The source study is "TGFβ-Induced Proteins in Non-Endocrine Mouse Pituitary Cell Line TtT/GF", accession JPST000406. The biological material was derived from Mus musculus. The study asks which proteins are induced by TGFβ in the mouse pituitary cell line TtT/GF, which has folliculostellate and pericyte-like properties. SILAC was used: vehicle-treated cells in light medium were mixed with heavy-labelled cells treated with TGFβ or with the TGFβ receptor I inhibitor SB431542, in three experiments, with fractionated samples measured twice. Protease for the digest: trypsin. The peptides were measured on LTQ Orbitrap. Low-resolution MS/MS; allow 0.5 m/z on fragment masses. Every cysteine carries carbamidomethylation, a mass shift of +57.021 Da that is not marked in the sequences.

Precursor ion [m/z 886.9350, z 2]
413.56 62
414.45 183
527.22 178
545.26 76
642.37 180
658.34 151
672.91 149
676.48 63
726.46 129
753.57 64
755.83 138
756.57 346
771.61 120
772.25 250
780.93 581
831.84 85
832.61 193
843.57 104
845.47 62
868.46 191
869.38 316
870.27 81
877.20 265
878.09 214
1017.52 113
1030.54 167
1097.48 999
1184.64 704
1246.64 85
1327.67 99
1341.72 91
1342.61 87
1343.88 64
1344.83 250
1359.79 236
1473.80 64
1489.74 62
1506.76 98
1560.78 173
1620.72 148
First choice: VLSECSPLMNDIFNK(+6)
Estimated probability: 99%
Calculated monoisotopic mass: 1771.8580 Da
Matched intensity: 68%
Backbone bonds with an ion: 11 of 14
Species: Mus musculus
Order taken from the database: V1-L2, P7-M9
Labelled peaks: y3 414.45; y4 527.22; y5 642.37; b6-H2O 658.34; y11++ 672.91; b6 676.48; y6 756.57; y13++ 780.93; b8-H2O 868.46; b9 1017.52; y9 1097.48; y10 1184.64; b11 1246.64; y11-NH3 1327.67; b12-H2O 1341.72; y11 1344.83; b12 1359.79; y12 1473.80; b13-NH3 1489.74; b13 1506.76; y13 1560.78; b14 1620.72